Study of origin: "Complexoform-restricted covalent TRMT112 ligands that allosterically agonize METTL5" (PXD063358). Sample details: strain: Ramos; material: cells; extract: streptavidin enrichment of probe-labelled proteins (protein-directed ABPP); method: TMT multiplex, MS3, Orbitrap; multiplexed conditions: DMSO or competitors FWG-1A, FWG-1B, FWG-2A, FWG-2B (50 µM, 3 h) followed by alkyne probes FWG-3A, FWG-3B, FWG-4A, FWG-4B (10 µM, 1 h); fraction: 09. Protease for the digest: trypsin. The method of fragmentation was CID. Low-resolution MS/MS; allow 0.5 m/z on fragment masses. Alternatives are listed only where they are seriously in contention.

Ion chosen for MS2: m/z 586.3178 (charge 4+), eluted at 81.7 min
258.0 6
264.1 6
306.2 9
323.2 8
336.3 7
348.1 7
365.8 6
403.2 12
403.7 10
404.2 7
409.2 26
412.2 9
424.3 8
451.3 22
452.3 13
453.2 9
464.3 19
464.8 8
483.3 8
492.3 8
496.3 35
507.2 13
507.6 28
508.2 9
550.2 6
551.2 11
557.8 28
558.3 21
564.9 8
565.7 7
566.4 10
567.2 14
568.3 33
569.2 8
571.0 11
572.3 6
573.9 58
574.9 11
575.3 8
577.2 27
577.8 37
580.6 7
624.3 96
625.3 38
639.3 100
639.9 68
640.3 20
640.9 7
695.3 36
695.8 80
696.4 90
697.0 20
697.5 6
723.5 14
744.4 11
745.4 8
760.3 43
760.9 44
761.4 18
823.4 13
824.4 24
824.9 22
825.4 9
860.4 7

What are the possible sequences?
* [TMTpro]-GRPDSLLAYLEQAGASPHR (confident)

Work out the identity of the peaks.
639.3  b9^2
624.3  y6
696.4  b10^2
760.9  b11^2
625.3  y6 13C
695.3  y7
496.3  y4
557.8  b8^2
409.2  y3
824.4  b12^2
567.2  y5
823.4  y8
412.2  y8^2
348.1  y7^2
365.8  b4^2
550.2  y5-NH3

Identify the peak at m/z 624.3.
m/z 624.3 corresponds to y6, i.e. the last 6 residues (GASPHR), charge 1+.

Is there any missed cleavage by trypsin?
No.

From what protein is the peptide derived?
Vacuolar protein sorting-associated protein 18 homolog (VPS18, Q9P253), residues 674 to 692.

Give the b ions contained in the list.
b4, b8, b9, b10, b11 and b12.